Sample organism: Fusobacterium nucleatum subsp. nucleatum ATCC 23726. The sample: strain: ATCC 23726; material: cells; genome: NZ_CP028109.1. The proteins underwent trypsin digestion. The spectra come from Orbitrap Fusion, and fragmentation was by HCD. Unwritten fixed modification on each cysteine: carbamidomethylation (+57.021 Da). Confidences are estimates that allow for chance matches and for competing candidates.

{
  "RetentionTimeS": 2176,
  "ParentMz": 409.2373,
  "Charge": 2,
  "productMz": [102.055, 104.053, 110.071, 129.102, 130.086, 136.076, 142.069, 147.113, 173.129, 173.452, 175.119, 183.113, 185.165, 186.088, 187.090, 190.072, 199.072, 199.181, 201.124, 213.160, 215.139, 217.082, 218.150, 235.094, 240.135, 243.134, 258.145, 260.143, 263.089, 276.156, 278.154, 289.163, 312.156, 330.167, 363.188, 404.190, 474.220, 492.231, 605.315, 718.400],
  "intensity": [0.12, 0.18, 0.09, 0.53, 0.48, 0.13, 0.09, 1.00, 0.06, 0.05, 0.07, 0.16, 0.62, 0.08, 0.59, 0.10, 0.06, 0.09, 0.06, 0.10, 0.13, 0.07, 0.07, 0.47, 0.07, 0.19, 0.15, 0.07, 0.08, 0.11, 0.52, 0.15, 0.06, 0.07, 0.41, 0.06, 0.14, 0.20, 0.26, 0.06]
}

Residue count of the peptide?
Its length is 7 residues.

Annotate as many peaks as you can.
m/z 102.06: Imm-E
m/z 129.10: y1-H2O
m/z 130.09: y1-NH3
m/z 147.11: y1
m/z 185.17: a2
m/z 199.07: internal ES-H2O
m/z 213.16: b2
m/z 215.14: internal IE-CO
m/z 217.08: internal ES
m/z 243.13: internal IE
m/z 258.15: y2-H2O
m/z 276.16: y2
m/z 312.16: internal IES-H2O
m/z 330.17: internal IES
m/z 363.19: y3
m/z 474.22: y4-H2O
m/z 492.23: y4
m/z 605.32: y5
m/z 718.40: y6

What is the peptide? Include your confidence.
VIIESEK
Confidence: secure